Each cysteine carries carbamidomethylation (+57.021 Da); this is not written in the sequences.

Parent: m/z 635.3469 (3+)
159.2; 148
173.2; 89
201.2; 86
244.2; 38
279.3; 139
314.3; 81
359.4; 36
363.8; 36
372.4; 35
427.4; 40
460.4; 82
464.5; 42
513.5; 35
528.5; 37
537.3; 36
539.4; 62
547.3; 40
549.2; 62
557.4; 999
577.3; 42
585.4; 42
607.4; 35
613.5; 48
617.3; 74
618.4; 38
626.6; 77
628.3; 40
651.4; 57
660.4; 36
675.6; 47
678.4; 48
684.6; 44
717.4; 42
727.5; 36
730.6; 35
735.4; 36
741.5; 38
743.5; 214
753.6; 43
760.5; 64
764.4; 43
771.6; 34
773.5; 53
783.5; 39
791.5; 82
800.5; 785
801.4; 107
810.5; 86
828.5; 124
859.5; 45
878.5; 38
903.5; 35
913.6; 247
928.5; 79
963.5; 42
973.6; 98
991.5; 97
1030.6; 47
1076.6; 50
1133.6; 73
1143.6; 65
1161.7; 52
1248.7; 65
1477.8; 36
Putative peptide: TVLLTGADGYLGWPTALR, 0.99
Mods: none | Molecular formula: C88H138N22O25 | Explained intensity: 74% | Bonds covered: 14 of 17 | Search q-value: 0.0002 | Observed mass: 1903.019 Da
Fragment matches:
359.4,y3
460.4,y4
557.4,y5
279.3,y5(2+)
743.5,y6
372.4,y6(2+)
800.5,y7
913.6,y8
1076.6,y9
1133.6,y10
1248.7,y11
660.4,y12(2+)
1477.8,y14
201.2,b2
314.3,b3
427.4,b4
528.5,b5
585.4,b6
771.6,b8
828.5,b9
991.5,b10
1161.7,b12
773.5,b15(2+)
783.5,y7-NH3
651.4,y12-H2O(2+)
753.6,b8-H2O
810.5,b9-H2O
973.6,b10-H2O
1143.6,b12-H2O
764.4,b15-H2O(2+)
173.2,a2
159.2,immonium W
801.4,y7 13C

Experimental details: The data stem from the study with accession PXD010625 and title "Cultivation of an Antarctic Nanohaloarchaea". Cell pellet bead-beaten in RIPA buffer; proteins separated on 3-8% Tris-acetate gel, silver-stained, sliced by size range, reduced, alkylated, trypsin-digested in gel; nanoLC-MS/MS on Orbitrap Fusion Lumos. Sample details: run type: fraction series; organism: Candidatus Nanohaloarchaeum antarcticus with Halorubrum lacusprofundi (enrichment co-culture); material: cells (whole cell protein extract); extract: SDS-PAGE gel slice, in-gel trypsin digest; fraction: gel slice 52-95 kDa. Proteolytic enzyme: trypsin. The mass spectrometer used for acquisition was Orbitrap Fusion Lumos. Low-resolution MS/MS; allow 0.5 m/z on fragment masses.